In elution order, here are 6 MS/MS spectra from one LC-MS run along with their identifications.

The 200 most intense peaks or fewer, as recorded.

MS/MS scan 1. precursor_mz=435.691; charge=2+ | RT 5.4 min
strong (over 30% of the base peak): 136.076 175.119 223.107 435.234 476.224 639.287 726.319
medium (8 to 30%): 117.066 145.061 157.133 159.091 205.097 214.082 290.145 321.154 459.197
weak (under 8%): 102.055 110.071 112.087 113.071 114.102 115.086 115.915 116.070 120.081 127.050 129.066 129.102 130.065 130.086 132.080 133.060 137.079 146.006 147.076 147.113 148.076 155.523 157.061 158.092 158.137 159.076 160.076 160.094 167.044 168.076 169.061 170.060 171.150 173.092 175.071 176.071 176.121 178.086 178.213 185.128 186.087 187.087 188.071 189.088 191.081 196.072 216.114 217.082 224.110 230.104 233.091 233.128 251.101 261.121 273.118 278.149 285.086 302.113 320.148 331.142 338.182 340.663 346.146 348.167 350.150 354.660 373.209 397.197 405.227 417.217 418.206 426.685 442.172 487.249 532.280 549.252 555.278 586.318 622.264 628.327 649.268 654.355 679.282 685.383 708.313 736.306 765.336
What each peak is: 476.224 is y3, 175.119 is y1, 726.319 is y5, 639.287 is y4, 223.107 is int. SY-CO, 136.076 is imm Y, 290.145 is y2, 117.066 is a2, 145.061 is b2, 214.082 is b3-H2O, 159.091 is imm W, 459.197 is y3-NH3, 273.118 is y2-NH3, 158.092 is y1-NH3, 302.113 is int. WD, 251.101 is int. SY, 622.264 is y4-NH3, 350.150 is int. YW, 708.313 is y5-H2O, 320.148 is y4(2+), 354.660 is y5-H2O(2+), 127.050 is b2-H2O, 176.121 is y1+i, 175.071 is int. SS, 112.087 is imm R-NH3, 224.110 is int. SY-CO+i, 147.076 is int. SS-CO, 157.061 is int. SS-H2O, 426.685 is precursor-H2O(2+), 137.079 is imm Y+i, 233.091 is int. SY-H2O, 160.094 is imm W+i
Call: GSSYWDR (confident)

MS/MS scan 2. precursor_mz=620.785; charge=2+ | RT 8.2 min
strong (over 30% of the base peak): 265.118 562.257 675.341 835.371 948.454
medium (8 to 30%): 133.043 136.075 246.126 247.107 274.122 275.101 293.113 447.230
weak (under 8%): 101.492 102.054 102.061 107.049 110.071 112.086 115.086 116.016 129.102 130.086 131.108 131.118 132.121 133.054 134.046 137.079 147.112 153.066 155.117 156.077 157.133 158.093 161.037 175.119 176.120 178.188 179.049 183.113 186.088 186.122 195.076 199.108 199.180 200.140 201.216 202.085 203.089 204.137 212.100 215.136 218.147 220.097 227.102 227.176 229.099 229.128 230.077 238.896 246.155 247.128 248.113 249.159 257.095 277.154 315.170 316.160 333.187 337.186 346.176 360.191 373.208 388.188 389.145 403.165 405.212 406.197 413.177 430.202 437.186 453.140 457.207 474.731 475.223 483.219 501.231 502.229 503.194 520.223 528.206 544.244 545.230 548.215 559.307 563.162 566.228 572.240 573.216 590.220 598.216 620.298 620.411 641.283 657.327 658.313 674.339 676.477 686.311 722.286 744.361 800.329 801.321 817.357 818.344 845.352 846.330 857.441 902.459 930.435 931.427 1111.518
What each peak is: 835.371 is y7, 675.341 is y6, 265.118 is a2, 948.454 is y8, 562.257 is y5, 447.230 is y4, 293.113 is b2, 133.043 is imm C(cam), 136.075 is imm Y, 246.126 is int. LC[Carbamidomethyl]-CO, 274.122 is int. LC[Carbamidomethyl], 275.101 is b2-H2O, 175.119 is y1, 388.188 is b3-H2O, 818.344 is y7-NH3, 333.187 is y3, 817.357 is y7-H2O, 545.230 is y5-NH3, 658.313 is y6-NH3, 246.155 is y2, 430.202 is y4-NH3, 406.197 is b3, 249.159 is int. YL-CO, 389.145 is int. C[Carbamidomethyl]LD, 1111.518 is y9, 474.731 is y8(2+), 931.427 is y8-NH3, 548.215 is b4-H2O, 437.186 is int. YLC[Carbamidomethyl], 158.093 is y1-NH3, 102.054 is a1, 277.154 is int. YL, 316.160 is y3-NH3, 544.244 is y5-H2O, 657.327 is y6-H2O, 502.229 is int. LC[Carbamidomethyl]LD, 229.128 is y2-NH3, 247.128 is int. LC[Carbamidomethyl]-CO+i, 230.077 is int. DN, 503.194 is int. C[Carbamidomethyl]LDN, 137.079 is imm Y+i, 566.228 is b4, 112.086 is imm R-NH3, 176.120 is y1+i, 134.046 is imm C(cam)+i
Call: EYLC[Carbamidomethyl]LDNSAR (confident)

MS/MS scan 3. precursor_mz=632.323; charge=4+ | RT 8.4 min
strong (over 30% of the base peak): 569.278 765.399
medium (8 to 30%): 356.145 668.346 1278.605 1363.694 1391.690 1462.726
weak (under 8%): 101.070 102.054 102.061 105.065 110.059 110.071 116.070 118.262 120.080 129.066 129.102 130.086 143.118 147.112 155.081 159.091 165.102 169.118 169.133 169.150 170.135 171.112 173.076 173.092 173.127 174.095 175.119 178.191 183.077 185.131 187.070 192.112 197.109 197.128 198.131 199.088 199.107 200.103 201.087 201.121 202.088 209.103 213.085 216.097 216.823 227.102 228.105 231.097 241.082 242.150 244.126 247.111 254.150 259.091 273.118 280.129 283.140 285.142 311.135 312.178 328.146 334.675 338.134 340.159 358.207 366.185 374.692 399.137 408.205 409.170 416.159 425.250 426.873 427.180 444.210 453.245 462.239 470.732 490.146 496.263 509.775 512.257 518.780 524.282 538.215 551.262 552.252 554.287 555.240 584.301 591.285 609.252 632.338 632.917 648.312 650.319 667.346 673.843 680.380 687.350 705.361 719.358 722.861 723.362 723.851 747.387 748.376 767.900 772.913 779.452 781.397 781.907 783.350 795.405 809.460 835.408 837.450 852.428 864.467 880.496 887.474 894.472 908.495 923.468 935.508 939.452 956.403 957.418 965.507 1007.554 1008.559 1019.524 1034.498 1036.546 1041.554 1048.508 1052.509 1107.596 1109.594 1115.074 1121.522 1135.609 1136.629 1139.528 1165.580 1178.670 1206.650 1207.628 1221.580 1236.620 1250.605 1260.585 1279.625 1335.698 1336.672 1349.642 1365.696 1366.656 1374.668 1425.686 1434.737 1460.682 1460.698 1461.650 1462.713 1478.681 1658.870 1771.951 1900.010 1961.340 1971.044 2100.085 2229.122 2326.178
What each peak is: 765.399 is y7, 569.278 is y5, 668.346 is y6, 356.145 is int. PEE, 169.133 is int. VP-CO, 227.102 is int. PE, 864.467 is y8, 173.092 is a2, 427.180 is b4, 935.508 is y9, 2100.085 is y20, 175.119 is y1, 197.128 is int. VP, 199.107 is int. PE-CO, 555.240 is int. PEEAQ, 1771.951 is y17, 1900.010 is y18, 1971.044 is y19, 155.081 is int. PG, 1658.870 is y16, 748.376 is y7-NH3, 183.077 is b2-H2O, 2229.122 is y21, 201.087 is b2, 512.257 is y4, 280.129 is b3-H2O, 1478.681 is b14, 538.215 is b5-H2O, 2326.178 is y22, 1460.682 is b14-H2O, 409.170 is b4-H2O, 340.159 is int. PGQG, 1121.522 is b10-H2O, 143.118 is int. GI-CO, 312.178 is y2, 283.140 is int. PGQ, 591.285 is int. PVGEAH, 285.142 is y5(2+), 1139.528 is b10, 747.387 is y7-H2O, 102.054 is a1, 609.252 is b6-H2O, 200.103 is int. AQ, 552.252 is y5-NH3, 524.282 is int. PGQGIA, 1115.074 is y21(2+), 228.105 is int. PE+i, 453.245 is int. PGQGI, 334.675 is y6(2+), 170.135 is int. VP-CO+i, 259.091 is int. EE, 101.070 is imm Q, 110.071 is imm H, 338.134 is int. PEE-H2O, 171.112 is int. GI, 242.150 is int. QL, 254.150 is int. PVG, 174.095 is a2+i, 551.262 is y5-H2O, 231.097 is int. EE-CO, 1461.650 is b14-NH3, 187.070 is int. GE, 374.692 is y7-NH3(2+), 241.082 is int. EE-H2O, 198.131 is int. VP+i, 209.103 is int. AH, 366.185 is y3-NH3, 202.088 is b2+i, 192.112 is y3(2+)
Call: EAPEEAQLDRPGQGIAVPVGEAHR (confident)

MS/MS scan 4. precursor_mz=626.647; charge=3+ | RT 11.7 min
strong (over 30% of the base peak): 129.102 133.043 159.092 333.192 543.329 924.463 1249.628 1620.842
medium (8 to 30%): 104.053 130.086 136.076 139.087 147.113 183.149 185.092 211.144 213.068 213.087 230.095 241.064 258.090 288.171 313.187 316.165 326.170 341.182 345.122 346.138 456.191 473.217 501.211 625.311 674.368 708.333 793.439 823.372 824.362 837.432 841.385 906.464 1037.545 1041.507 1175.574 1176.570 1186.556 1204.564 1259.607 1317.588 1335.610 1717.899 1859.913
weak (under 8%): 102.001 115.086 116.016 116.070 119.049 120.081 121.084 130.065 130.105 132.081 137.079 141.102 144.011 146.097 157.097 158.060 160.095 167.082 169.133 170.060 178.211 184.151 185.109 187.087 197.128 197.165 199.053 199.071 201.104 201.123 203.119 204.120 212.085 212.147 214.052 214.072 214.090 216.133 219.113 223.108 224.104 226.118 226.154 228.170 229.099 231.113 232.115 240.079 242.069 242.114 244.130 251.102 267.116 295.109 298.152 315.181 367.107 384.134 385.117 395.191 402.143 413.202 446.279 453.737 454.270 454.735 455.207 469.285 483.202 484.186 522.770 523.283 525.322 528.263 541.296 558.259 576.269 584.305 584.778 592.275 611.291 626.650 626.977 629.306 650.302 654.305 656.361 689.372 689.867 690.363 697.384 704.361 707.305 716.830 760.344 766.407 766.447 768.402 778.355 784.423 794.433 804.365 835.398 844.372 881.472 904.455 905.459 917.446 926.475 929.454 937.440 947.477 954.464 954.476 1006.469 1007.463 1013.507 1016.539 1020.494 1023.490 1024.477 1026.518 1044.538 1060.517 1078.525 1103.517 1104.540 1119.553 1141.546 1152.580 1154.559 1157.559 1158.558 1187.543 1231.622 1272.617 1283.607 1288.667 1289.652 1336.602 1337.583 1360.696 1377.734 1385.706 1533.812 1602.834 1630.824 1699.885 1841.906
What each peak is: 543.329 is y4, 333.192 is y2, 129.102 is y1-H2O, 1249.628 is y10, 159.092 is imm W, 924.463 is y7, 1620.842 is y14, 133.043 is a1, 674.368 is y5, 1717.899 is y15, 136.076 is imm Y, 837.432 is y6, 1204.564 is b11, 341.182 is int. KPD, 147.113 is y1, 501.211 is b5, 1037.545 is y8, 213.087 is int. PD, 183.149 is int. PI-CO, 824.362 is b8-NH3, 1186.556 is b11-H2O, 1176.570 is a11, 316.165 is y2-NH3, 1041.507 is b10, 841.385 is b8, 130.086 is y1-NH3, 258.090 is b2, 473.217 is a5, 345.122 is b3, 211.144 is int. PI, 230.095 is a2, 823.372 is b8-H2O, 1335.610 is b12, 104.053 is imm M, 326.170 is int. PDL, 185.092 is int. PS, 1317.588 is b12-H2O, 1152.580 is y9, 1023.490 is b10-H2O, 223.108 is int. SY-CO, 167.082 is int. PS-H2O, 1533.812 is y13, 402.143 is b4, 611.291 is b6-H2O, 483.202 is b5-H2O, 1024.477 is b10-NH3, 315.181 is y2-H2O, 926.475 is a9, 446.279 is y3, 384.134 is b4-H2O, 576.269 is int. PDLSY, 1360.696 is y11-NH3, 251.102 is int. SY, 707.305 is int. PDLSYM, 629.306 is b6, 267.116 is int. YM-CO, 413.202 is int. PDLS, 242.114 is int. PSG, 1699.885 is y15-H2O, 937.440 is b9-NH3, 954.476 is b9, 160.095 is imm W+i, 528.263 is int. MPIW, 228.170 is int. VK, 1231.622 is y10-H2O, 240.079 is b2-H2O, 1602.834 is y14-H2O, 295.109 is int. YM, 1187.543 is b11-NH3, 626.650 is precursor(3+), 157.097 is int. GV, 1377.734 is y11, 130.105 is y1-H2O+i, 1013.507 is a10, 716.830 is b13(2+), 201.123 is int. LS, 224.104 is int. PSG-H2O, 244.130 is int. SGV, 137.079 is imm Y+i, 229.099 is int. MP, 214.090 is int. PD+i, 226.154 is int. KP, 184.151 is int. PI-CO+i, 226.118 is int. SGV-H2O, 201.104 is int. MP-CO, 212.147 is int. PI+i
Call: C[Carbamidomethyl]PSGVKPDLSYMPIWK (confident)

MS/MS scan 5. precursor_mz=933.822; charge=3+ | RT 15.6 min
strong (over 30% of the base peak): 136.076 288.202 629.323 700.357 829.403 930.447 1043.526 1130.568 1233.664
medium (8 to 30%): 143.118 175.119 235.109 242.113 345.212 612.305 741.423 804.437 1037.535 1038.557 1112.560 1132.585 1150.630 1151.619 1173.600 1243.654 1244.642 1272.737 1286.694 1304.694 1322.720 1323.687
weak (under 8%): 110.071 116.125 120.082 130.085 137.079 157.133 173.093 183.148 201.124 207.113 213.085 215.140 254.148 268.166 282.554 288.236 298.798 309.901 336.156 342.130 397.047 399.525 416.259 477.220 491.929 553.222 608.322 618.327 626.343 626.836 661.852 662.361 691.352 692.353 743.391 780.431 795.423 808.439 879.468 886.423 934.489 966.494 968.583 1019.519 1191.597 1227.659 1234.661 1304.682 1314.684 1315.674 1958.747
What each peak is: 930.447 is y8, 288.202 is y2, 629.323 is y5, 700.357 is y6, 1130.568 is y10, 1233.664 is b14-H2O, 829.403 is y7, 136.076 is imm Y, 1043.526 is y9, 1304.694 is b15-H2O, 1150.630 is b13, 612.305 is y5-NH3, 1243.654 is y11, 1037.535 is b12, 242.113 is b3-H2O, 175.119 is y1, 235.109 is int. AY, 1112.560 is y10-H2O, 1322.720 is b15, 1314.684 is y12, 1019.519 is b12-H2O, 342.130 is int. PED, 743.391 is b16(2+), 661.852 is b15(2+), 1234.661 is b14-H2O+i, 808.439 is b9, 879.468 is b10, 626.343 is b14(2+), 780.431 is a9, 966.494 is b11, 207.113 is int. AY-CO, 336.156 is int. TAY, 201.124 is int. LS, 110.071 is imm H, 173.093 is b2, 215.140 is int. IT, 137.079 is imm Y+i
Call: ATSGLLGAHASAITAYALSLTEAPEDLR (confident)

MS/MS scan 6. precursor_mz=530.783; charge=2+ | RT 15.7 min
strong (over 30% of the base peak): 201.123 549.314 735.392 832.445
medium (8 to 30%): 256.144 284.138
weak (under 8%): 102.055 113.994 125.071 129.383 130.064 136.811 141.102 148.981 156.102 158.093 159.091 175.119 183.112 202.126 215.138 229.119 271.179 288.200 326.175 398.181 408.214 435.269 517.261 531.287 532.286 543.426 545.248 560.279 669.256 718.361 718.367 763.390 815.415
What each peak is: 832.445 is y6, 735.392 is y5, 201.123 is a2, 549.314 is y4, 256.144 is int. PW-CO, 284.138 is int. PW, 175.119 is y1, 435.269 is y3, 398.181 is int. PWN, 229.119 is b2, 815.415 is y6-NH3, 545.248 is int. PWNF, 202.126 is a2+i, 408.214 is y6-NH3(2+), 718.367 is y5-NH3, 288.200 is y2, 159.091 is imm W, 271.179 is y2-NH3, 158.093 is y1-NH3
Call: DLPWNFLR (confident)

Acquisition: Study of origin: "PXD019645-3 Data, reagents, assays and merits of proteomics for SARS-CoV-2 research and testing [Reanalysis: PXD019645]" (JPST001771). Recorded for this sample: material: cells. Proteolysis was carried out with trypsin. Instrument for these spectra: Orbitrap Fusion Lumos.